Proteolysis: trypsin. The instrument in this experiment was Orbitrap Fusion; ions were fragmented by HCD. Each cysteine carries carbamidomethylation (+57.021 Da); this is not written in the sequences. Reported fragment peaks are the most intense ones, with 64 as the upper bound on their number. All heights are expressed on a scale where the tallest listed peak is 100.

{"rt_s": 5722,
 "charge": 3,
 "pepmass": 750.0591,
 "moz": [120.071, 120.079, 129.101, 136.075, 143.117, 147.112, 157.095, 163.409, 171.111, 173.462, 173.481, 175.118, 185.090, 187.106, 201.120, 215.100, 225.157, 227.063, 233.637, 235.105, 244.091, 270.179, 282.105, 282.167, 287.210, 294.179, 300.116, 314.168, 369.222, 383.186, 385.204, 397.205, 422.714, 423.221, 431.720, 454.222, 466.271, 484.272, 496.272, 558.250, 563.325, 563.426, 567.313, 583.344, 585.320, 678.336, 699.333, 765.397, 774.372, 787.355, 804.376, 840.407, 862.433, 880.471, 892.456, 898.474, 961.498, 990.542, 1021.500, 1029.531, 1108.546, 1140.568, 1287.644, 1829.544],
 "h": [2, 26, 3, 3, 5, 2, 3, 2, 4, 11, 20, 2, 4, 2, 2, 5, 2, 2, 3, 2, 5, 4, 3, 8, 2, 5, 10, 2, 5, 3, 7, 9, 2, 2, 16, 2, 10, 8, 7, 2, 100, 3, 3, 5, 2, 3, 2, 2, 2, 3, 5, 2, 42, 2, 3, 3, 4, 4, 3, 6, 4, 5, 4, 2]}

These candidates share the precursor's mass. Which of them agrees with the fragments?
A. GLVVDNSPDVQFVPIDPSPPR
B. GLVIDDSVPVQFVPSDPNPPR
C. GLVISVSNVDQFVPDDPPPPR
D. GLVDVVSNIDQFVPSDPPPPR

The answer is D, GLVDVVSNIDQFVPSDPPPPR.

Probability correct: 99%
Fragment assignments:
  563.33 y5
  862.43 y8
  120.08 F immonium
  431.72 y8(2+)
  300.12 int PSD
  466.27 y4
  484.27 b5
  282.17 y5(2+)
  385.20 b4
  143.12 a2
  583.34 b6
  369.22 y3
  1140.57 b11
  244.09 int DQ
  215.10 int VD
  185.09 int PS
  171.11 b2
  1287.64 b12
  270.18 b3
  961.50 y9
  282.11 int PSD-18
  157.10 int PS-28
  233.64 y4(2+)
  187.11 int VS
  175.12 y1
  880.47 b9-17
  422.71 y8-18(2+)
  314.17 int VDV